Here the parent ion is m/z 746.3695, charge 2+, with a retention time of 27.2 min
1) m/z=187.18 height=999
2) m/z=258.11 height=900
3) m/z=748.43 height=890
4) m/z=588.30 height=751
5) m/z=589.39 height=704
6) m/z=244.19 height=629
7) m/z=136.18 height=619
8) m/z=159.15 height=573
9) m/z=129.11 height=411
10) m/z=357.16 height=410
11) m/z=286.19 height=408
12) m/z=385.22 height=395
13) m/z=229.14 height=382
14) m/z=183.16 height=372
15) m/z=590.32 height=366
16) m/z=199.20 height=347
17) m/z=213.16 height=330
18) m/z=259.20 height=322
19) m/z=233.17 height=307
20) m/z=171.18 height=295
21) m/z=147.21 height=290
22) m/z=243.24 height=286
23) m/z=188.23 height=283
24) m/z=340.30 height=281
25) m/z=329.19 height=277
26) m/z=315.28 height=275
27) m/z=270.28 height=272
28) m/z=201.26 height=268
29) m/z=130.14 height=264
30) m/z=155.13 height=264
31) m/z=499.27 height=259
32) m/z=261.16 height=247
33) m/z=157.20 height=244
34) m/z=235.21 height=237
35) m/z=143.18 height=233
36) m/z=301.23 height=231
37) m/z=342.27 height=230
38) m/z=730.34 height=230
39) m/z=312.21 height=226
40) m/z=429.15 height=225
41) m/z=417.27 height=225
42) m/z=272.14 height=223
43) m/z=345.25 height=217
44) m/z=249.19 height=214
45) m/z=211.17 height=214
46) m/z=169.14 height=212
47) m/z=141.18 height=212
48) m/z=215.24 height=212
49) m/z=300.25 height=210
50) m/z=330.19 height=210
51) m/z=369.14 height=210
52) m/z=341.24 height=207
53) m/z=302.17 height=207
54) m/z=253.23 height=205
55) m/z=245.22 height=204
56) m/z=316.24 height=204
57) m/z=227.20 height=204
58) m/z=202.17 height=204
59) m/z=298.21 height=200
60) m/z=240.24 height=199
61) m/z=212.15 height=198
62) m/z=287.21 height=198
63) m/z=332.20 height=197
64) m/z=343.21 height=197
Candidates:
1. DAAVYGVEVPGTEGK | 0.90
Chemical formula: C65H102N16O24
Calculated mass: 1490.7253 Da
Precursor error: -0.6 ppm
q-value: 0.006
Protein: Very long-chain fatty acid transport protein (408920, A0A7M7GV61)
Observed mass: 1490.724 Da
Marked peaks: b2+ at 187.18; b3+ at 258.11; y6+ at 588.30; immonium Y at 136.18; a2+ at 159.15; y1-H2O+ at 129.11; b4+ at 357.16; y1+ at 147.21; a4+ at 329.19; b2-H2O+ at 169.14

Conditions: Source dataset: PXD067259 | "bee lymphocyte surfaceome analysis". Sample organism: Apis mellifera. The sample: material: hemocytes; extract: cell-surface tryptic shaving peptides. Proteolysis: trypsin. Spectra from Orbitrap Exploris 240, fragmentation method HCD. Fragment tolerance: 0.5 m/z.